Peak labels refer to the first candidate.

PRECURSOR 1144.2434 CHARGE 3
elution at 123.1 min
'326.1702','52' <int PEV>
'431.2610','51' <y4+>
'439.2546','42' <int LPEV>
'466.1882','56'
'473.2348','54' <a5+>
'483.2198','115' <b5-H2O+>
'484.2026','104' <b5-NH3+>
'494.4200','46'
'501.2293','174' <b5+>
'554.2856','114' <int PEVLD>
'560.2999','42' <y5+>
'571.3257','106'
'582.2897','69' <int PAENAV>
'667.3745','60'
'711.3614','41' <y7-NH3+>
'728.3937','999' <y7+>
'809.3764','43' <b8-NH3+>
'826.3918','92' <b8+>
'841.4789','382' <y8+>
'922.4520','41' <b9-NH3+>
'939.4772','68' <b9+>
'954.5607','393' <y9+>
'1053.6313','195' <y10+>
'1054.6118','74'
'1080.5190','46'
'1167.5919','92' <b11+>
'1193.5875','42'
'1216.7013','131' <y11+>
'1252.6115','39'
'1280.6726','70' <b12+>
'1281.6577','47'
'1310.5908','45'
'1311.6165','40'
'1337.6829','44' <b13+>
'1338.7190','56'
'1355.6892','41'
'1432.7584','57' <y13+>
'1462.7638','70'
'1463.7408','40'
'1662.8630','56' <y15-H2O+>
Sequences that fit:
* SADNLPEVLDILGGPSDGTFSEYVIIPAENAVK - high, 90%
PTMs: none
Precursor mass error: -3.1 ppm
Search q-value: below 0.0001
Protein: Oxidoreductase (BATR1942_07305, A0ABN3Z8R7)
Order not fixed by the main ion series: S1-L5, P6-V8, D10-I11, G14-F20, S21-E22, P27-A28, N30-K33

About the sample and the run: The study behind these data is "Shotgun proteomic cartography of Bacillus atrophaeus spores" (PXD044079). The material is from Bacillus atrophaeus ATCC 9372. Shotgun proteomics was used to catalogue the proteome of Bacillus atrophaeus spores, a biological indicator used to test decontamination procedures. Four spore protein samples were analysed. The sample: strain: ATCC 9372; material: spores; extract: SDS-PAGE single band, trypsin digest. Proteolysis was carried out with trypsin. The instrument in this experiment was Q Exactive HF.